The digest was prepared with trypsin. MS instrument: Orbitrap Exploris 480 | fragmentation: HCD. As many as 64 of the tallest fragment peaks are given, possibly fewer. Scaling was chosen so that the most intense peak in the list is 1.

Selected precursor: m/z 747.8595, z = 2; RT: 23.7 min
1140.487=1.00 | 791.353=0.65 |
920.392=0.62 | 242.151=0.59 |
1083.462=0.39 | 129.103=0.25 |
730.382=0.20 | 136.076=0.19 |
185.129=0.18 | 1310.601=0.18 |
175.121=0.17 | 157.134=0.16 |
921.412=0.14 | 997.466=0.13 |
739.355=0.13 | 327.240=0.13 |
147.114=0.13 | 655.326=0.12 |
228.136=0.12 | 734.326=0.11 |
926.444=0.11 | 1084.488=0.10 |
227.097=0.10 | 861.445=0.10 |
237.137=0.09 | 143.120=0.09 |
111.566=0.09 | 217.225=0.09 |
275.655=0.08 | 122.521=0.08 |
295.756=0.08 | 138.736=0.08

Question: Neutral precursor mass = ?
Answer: 1493.704 Da, obtained as 2 × (m/z − 1.00728).

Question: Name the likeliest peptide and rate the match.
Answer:
- IAGLGYEGSEDVER 99%

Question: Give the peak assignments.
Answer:
mz,ion
175.121,y1 +R
734.326,y6
791.353,y7 +G
920.392,y8 +E
1083.462,y9 +Y
1140.487,y10 +G
1310.601,y12 +GL
185.129,b2 +IA
242.151,b3 +G
157.134,a2
739.355,precursor-NH3^2+
228.136,int(GLG)
136.076,immonium Y

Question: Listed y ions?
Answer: y1, y6, y7, y8, y9, y10 and y12.

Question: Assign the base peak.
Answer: m/z 1140.487 = y10; the last 10 residues (GYEGSEDVER), charge 1+.

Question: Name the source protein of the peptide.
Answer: Replicative DNA helicase (SAMN02745219_00818, A0A1M6D4N8, Desulfofundulus thermosubterraneus), residues 121 to 134.